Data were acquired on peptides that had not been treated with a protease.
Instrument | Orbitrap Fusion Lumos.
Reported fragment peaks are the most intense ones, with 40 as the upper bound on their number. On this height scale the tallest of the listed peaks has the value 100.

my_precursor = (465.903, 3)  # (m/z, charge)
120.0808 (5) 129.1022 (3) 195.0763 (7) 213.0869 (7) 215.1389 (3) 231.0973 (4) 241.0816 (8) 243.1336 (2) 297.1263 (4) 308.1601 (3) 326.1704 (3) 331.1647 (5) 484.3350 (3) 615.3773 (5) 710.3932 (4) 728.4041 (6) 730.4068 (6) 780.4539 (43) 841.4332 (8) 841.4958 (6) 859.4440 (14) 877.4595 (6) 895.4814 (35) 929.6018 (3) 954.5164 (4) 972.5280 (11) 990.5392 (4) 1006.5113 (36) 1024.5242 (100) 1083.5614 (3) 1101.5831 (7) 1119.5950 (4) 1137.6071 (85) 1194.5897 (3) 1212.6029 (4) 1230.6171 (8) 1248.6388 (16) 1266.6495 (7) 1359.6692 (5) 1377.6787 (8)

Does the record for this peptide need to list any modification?
Modifications to report: none.

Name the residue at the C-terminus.
Phenylalanine (F).

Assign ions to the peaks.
{"297.1263": "y2 +MF", "780.4539": "y6", "895.4814": "y7 +D", "1024.5242": "y8 +E", "1137.6071": "y9 +I", "1266.6495": "y10 +E", "1230.6171": "b10", "1006.5113": "y8-H2O", "1119.5950": "y9-H2O", "1248.6388": "y10-H2O", "241.0816": "b2-H2O", "1212.6029": "b10-H2O", "231.0973": "a2", "215.1389": "int EI-CO", "243.1336": "int EI", "484.3350": "int ARKK", "120.0808": "immonium F"}

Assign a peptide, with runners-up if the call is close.
1. EEIEDARKKMF [high]